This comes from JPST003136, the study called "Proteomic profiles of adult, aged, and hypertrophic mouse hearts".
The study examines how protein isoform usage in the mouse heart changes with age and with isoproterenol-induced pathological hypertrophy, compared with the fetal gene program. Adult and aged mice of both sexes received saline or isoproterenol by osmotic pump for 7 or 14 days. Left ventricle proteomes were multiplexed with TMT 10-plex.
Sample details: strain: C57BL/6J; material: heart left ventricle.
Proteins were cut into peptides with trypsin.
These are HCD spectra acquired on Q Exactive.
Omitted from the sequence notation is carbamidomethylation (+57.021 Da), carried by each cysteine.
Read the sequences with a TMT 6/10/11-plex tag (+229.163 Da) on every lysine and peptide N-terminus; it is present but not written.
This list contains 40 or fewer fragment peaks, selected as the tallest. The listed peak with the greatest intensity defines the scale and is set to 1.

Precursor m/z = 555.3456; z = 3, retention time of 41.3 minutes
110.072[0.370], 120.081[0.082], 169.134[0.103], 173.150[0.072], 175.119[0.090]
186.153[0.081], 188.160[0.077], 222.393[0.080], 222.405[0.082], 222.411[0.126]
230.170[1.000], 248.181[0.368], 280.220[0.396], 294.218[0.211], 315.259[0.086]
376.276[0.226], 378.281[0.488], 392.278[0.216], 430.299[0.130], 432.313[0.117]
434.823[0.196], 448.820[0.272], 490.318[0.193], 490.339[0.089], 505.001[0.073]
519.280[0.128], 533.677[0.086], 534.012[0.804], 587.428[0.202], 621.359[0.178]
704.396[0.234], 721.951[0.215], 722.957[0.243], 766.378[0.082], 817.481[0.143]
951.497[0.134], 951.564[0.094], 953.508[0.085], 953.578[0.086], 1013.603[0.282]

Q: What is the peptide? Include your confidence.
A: KPVLM[Oxidation]MNK
Certainty: secure, 98%

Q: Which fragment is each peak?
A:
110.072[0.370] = ?, 120.081[0.082] = ?, 169.134[0.103] = ?, 173.150[0.072] = ?, 175.119[0.090] = ?
186.153[0.081] = ?, 188.160[0.077] = ?, 222.393[0.080] = ?, 222.405[0.082] = ?, 222.411[0.126] = ?
230.170[1.000] = cleaved tag, 248.181[0.368] = ?, 280.220[0.396] = ?, 294.218[0.211] = b1^2, 315.259[0.086] = ?
376.276[0.226] = y1, 378.281[0.488] = ?, 392.278[0.216] = b3^2, 430.299[0.130] = ?, 432.313[0.117] = ?
434.823[0.196] = ?, 448.820[0.272] = b4^2, 490.318[0.193] = y2, 490.339[0.089] = ?, 505.001[0.073] = ?
519.280[0.128] = ?, 533.677[0.086] = ?, 534.012[0.804] = precursor-CH4SO^3, 587.428[0.202] = b1, 621.359[0.178] = y3
704.396[0.234] = y4-CH4SO, 721.951[0.215] = ?, 722.957[0.243] = ?, 766.378[0.082] = ?, 817.481[0.143] = y5-CH4SO
951.497[0.134] = ?, 951.564[0.094] = ?, 953.508[0.085] = ?, 953.578[0.086] = ?, 1013.603[0.282] = y7-CH4SO

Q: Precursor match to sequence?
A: +1.0 ppm, based on a calculated m/z of 555.3451.